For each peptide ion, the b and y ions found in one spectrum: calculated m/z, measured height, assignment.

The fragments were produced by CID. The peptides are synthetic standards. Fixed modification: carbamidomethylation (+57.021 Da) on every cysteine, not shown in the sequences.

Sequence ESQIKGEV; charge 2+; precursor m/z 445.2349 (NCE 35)
216.626   9 y4^2
217.082   33 b2
247.129   16 y2
273.168   1 y5^2
293.663   1 b5^2
304.150   149 y3
322.174   4 b6^2
337.198   148 y6^2
345.140   39 b3
380.714   19 y7^2
386.695   81 b7^2
432.245   999 y4
458.225   33 b4
545.329   301 y5
586.320   20 b5
643.341   6 b6
673.388   84 y6
760.420   7 y7
772.384   125 b7

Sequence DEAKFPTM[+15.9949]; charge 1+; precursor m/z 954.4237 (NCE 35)
267.101   3 y2
316.114   44 b3
364.154   149 y3
444.209   258 b4
511.222   312 y4
591.277   999 b5
639.317   83 y5
688.330   28 b6
710.354   191 y6
789.378   101 b7
839.397   119 y7

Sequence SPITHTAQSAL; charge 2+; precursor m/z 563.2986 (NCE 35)
185.092   10 b2
203.139   45 y2
290.171   75 y3
298.176   19 b3
319.169   4 b6^2
399.224   18 b4
414.714   10 y8^2
418.230   136 y4
418.717   136 b8^2
462.233   78 b9^2
471.256   96 y9^2
489.267   452 y5
497.751   999 b10^2
519.783   33 y10^2
536.283   64 b5
590.314   18 y6
637.330   30 b6
708.367   103 b7
727.373   29 y7
828.421   66 y8
836.426   300 b8
923.458   125 b9
941.505   27 y9
994.495   73 b10
1038.558   1 y10

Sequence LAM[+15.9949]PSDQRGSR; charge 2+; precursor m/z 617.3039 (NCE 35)
175.119   4 y1
185.128   14 b2
262.151   10 y2
302.170   178 y5^2
319.172   52 y3
332.164   94 b3
359.683   13 y6^2
429.217   27 b4
451.726   206 y8^2
458.221   10 b8^2
516.249   63 b5
525.243   95 y9^2
530.248   7 b10^2
603.332   999 y5
631.276   203 b6
718.359   18 y6
759.334   7 b7
805.391   13 y7
902.444   76 y8
915.435   22 b8
972.457   2 b9
1049.479   2 y9
1059.489   31 b10

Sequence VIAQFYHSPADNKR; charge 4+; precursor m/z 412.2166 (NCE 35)
139.757   1 y3^3
152.111   1 y2^2
175.119   4 y1
178.099   1 y4^3
201.778   1 y5^3
209.132   32 y3^2
213.160   42 b2
234.129   1 y6^3
263.140   1 y7^3
266.646   1 y4^2
284.197   4 b3
302.164   1 y5^2
303.214   8 y2
308.826   4 y8^3
350.690   5 y6^2
363.181   3 y9^3
394.206   68 y7^2
412.204   1 y10^3
412.255   1 b4
417.257   1 y3
430.227   1 b7^2
454.890   15 y11^3
462.736   16 y8^2
478.569   999 y12^3
491.249   1 b13^3
516.264   146 y13^3
522.269   1 b9^2
532.284   2 y4
544.268   9 y9^2
557.788   1 b10^2
559.324   2 b5
603.321   1 y5
615.301   18 b11^2
617.802   48 y10^2
672.323   1 b12^2
681.831   6 y11^2
700.374   3 y6
717.350   3 y12^2
722.387   1 b6
736.370   1 b13^2
773.892   1 y13^2
787.406   1 y7
859.446   1 b7
924.465   1 y8
946.478   1 b8
1043.531   1 b9

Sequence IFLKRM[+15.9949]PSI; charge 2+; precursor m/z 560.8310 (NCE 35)
219.134   18 y2
261.160   306 b2
310.165   3 y5^2
316.187   100 y3
374.213   145 y6^2
374.244   145 b3
403.241   13 b6^2
430.755   562 y7^2
451.768   25 b7^2
463.222   69 y4
495.284   194 b8^2
502.339   17 b4
504.289   999 y8^2
619.323   221 y5
658.440   72 b5
747.418   235 y6
805.475   110 b6
860.502   267 y7
902.528   3 b7
989.560   3 b8
1007.571   22 y8

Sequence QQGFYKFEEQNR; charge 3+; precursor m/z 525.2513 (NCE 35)
175.119   17 y1
209.114   14 y3^2
257.124   41 b2
273.635   64 y4^2
289.162   50 y2
314.146   11 b3
338.156   25 y5^2
376.690   25 b6^2
411.691   158 y6^2
417.220   262 y3
450.224   40 b7^2
461.214   51 b4
475.738   300 y7^2
514.745   341 b8^2
546.263   248 y4
557.270   793 y8^2
579.267   59 b9^2
624.278   39 b5
630.804   111 y9^2
643.296   8 b10^2
659.315   999 y10^2
675.306   216 y5
700.318   6 b11^2
723.344   36 y11^2
752.373   17 b6
822.374   60 y6
950.469   12 y7